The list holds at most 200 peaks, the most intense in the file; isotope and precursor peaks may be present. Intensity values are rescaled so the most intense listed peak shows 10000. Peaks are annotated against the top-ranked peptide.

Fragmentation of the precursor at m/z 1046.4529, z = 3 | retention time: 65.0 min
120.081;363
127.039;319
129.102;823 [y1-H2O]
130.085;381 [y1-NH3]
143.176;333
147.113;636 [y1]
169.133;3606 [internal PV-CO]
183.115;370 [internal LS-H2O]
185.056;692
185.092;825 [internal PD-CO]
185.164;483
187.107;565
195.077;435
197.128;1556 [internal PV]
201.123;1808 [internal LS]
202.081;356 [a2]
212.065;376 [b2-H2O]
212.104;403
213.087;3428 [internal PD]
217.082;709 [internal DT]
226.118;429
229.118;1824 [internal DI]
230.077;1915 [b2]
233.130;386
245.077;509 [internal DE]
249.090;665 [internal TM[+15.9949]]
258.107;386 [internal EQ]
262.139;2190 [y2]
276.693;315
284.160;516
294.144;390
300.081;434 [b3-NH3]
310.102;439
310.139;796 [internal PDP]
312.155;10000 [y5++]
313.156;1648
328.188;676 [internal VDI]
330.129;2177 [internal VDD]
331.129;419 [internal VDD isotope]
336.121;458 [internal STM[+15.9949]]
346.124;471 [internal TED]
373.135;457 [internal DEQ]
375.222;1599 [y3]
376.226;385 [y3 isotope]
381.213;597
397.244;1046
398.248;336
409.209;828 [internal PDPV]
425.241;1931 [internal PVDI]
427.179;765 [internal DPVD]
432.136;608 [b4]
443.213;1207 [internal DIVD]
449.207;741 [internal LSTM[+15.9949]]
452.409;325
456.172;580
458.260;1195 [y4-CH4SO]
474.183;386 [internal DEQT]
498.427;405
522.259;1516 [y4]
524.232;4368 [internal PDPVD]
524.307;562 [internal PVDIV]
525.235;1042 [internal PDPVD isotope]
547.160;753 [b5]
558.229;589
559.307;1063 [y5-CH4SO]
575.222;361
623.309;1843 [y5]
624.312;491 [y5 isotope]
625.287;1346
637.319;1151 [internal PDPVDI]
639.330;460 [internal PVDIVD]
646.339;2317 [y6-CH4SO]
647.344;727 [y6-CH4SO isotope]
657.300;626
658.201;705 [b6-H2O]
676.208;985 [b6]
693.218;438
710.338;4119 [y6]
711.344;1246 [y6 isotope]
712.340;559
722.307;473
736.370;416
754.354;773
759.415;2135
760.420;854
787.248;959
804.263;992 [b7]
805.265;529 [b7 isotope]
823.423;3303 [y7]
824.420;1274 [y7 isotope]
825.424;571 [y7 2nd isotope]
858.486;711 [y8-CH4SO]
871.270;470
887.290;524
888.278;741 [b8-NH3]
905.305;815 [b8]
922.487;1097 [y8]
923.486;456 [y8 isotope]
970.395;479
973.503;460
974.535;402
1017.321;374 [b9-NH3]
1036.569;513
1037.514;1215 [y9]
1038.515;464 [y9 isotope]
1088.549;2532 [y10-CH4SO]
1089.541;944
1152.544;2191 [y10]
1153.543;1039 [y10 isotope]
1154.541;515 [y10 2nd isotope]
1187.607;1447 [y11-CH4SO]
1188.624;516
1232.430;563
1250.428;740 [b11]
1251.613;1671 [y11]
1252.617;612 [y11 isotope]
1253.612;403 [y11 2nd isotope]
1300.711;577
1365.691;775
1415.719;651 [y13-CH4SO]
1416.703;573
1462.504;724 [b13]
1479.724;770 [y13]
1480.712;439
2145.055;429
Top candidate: NDSDDEQTEDTPDPVDIVDDVLSTM[+15.9949]IDK 0.99
Error: -1.0 ppm | Bonds covered: 20 of 27 | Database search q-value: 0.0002 | Protein: Uncharacterized protein (CNMCM8927_007681, A0AAN5YNG4) | Residues the ladder does not order: N1-D2, S3-D4, E9-T11, P12-D13, P14-V15, D16-I17

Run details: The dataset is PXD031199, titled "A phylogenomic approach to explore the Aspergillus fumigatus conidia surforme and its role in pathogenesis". Sample details: material: conidial surface peptides (trypsin shaving); medium: potato dextrose agar. Proteins were cut into peptides with trypsin. Instrument of acquisition: Q Exactive HF.